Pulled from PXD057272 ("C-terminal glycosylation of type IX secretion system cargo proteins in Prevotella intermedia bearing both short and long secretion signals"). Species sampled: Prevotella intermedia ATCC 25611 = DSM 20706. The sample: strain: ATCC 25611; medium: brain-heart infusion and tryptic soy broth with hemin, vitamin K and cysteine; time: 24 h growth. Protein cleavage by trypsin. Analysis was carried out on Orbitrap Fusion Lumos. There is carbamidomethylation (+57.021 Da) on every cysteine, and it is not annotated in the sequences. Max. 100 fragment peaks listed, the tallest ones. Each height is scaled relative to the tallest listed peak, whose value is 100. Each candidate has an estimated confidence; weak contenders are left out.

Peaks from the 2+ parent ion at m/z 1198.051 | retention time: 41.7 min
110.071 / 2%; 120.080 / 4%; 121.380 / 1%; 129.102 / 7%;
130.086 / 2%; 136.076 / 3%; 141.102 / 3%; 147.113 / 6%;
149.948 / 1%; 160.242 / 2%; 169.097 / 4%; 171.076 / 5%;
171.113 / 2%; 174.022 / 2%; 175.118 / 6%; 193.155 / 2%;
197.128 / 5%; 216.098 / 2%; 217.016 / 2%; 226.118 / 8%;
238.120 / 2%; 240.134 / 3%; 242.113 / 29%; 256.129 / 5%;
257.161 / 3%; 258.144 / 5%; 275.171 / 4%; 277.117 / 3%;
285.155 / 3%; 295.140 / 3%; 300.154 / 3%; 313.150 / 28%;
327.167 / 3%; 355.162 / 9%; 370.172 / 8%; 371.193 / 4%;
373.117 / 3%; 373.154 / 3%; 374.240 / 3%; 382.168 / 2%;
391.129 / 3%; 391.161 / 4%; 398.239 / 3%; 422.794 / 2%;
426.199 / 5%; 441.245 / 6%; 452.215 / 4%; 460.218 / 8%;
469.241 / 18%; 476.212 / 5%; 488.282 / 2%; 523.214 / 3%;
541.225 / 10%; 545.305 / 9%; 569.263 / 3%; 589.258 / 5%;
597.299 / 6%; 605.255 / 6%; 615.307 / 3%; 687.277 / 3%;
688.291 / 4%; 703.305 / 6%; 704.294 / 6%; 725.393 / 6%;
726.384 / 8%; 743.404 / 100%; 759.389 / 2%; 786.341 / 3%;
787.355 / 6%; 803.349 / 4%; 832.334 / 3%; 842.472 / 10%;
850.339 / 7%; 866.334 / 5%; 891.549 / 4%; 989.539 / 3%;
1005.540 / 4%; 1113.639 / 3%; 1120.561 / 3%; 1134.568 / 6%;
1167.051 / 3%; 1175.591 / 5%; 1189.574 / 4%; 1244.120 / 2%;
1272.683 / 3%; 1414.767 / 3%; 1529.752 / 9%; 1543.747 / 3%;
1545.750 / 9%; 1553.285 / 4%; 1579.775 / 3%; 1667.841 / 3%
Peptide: (ac)-SGAAFENM(ox)PQEADFVPTGNVQK 60%; or (ac)-SGAAFENMP(ox)QEADFVPTGNVQK 5%
Measured neutral mass: 2394.087 Da
Peak assignments (best match): {"F immonium": 120.080, "y1-H2O": 129.102, "y1-NH3": 130.086, "y1": 147.113, "int PTG-H2O": 238.120, "int PTG": 256.129, "y2-H2O": 257.161, "y2-NH3": 258.144, "y2": 275.171, "int PQE": 355.162, "int PTGN": 370.172, "int ENM(ox)-H2O": 373.117, "int M(ox)PQ": 373.154, "y3": 374.240, "int ENM(ox)": 391.129, "int FEN": 391.161, "int PQEA": 426.199, "int PTGNV": 469.241, "b5": 476.212, "y4": 488.282, "int PQEAD": 541.225, "y5": 545.305, "int PTGNVQ": 597.299, "b6": 605.255, "int PQEADF": 688.291, "y7-H2O": 725.393, "y7-NH3": 726.384, "y7": 743.404, "y8": 842.472, "b8": 866.334, "y9": 989.539, "y14": 1529.752}